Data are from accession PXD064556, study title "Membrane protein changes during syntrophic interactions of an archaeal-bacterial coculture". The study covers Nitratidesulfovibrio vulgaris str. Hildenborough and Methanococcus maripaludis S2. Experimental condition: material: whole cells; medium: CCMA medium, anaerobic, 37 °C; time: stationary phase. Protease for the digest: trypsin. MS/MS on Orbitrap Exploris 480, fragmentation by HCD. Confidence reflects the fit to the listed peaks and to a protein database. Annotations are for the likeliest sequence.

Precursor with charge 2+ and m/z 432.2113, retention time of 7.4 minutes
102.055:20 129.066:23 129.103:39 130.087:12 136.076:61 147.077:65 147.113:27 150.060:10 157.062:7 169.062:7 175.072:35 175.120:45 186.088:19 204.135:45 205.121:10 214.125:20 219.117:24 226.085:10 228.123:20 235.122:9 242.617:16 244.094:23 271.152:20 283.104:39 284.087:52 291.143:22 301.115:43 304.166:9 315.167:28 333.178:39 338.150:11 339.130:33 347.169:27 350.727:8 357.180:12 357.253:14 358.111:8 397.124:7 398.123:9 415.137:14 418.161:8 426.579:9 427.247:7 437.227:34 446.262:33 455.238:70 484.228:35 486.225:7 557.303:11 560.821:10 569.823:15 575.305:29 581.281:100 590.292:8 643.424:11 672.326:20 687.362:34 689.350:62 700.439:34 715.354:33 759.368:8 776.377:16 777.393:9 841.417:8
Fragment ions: [(147.077, "a2"), (689.350, "y6"), (204.135, "y2"), (129.103, "y1-H2O"), (333.178, "y3"), (175.072, "b2"), (446.262, "y4"), (575.305, "y5"), (315.167, "y3-H2O"), (147.113, "y1"), (102.055, "imm E"), (672.326, "y6-NH3"), (776.377, "y7"), (130.087, "y1-NH3"), (357.180, "int NEI"), (418.161, "b4"), (486.225, "int NEIE"), (157.062, "b2-H2O")]
Candidates, best first:
1) SSNEIEGK [99%]
Explained intensity: 32%
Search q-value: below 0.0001
Protein match: Phosphoenolpyruvate synthase (ppsA, Q6LY97)
Protein positions: 328-335
Measured neutral mass: 862.408 Da
Another precursor seems to contribute: RNPSPYPHGDR/3 at m/z 432.55, with y1 175.120, b2 271.152, y3 347.169, b4 455.238, y4 484.228, y5 581.281, b6 715.354